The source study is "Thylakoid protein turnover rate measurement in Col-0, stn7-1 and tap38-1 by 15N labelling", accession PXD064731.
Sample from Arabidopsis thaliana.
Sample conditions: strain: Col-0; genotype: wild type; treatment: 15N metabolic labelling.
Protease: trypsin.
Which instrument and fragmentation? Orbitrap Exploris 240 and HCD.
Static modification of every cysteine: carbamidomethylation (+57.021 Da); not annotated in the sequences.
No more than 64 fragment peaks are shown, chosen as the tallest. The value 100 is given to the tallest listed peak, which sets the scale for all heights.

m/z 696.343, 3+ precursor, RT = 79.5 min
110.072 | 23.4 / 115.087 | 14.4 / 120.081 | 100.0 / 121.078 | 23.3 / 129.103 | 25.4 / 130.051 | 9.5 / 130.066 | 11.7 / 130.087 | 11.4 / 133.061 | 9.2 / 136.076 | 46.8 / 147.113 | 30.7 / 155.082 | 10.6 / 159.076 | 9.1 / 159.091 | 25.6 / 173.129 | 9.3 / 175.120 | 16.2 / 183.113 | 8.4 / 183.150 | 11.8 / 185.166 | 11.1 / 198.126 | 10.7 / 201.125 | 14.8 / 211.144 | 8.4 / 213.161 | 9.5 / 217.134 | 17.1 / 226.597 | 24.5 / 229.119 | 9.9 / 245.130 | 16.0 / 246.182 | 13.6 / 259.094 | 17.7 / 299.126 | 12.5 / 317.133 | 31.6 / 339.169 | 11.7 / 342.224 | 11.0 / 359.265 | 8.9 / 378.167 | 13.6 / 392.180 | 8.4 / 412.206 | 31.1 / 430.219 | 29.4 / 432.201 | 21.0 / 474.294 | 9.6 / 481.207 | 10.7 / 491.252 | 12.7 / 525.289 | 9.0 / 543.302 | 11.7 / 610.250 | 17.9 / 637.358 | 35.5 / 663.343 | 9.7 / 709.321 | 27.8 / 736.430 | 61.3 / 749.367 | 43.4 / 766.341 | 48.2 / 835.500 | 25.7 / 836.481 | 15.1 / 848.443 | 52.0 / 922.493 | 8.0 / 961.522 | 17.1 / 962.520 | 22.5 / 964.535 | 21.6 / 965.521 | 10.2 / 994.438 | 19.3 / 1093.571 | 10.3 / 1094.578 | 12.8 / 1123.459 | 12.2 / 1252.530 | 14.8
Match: N[Deamidated]DIHEVGPMEEVVYDLVK (confidence 0.95)
PTMs: deamidation on N1; Order not fixed by the main ion series: N1-H4
Matched peaks: 147.11 y1; 246.18 y2; 359.27 y3; 474.29 y4; 637.36 y5; 736.43 y6; 835.50 y7; 964.54 y8; 1093.57 y9; 481.21 b4; 610.25 b5; 709.32 b6; 766.34 b7; 432.20 b8^2+; 994.44 b9; 1123.46 b10; 1252.53 b11; 129.10 y1-H2O; 130.09 y1-NH3; 378.17 internal VYD; 392.18 internal YDL; 491.25 internal EVVY; 110.07 immonium H; 136.08 immonium Y; 1094.58 y9 M+1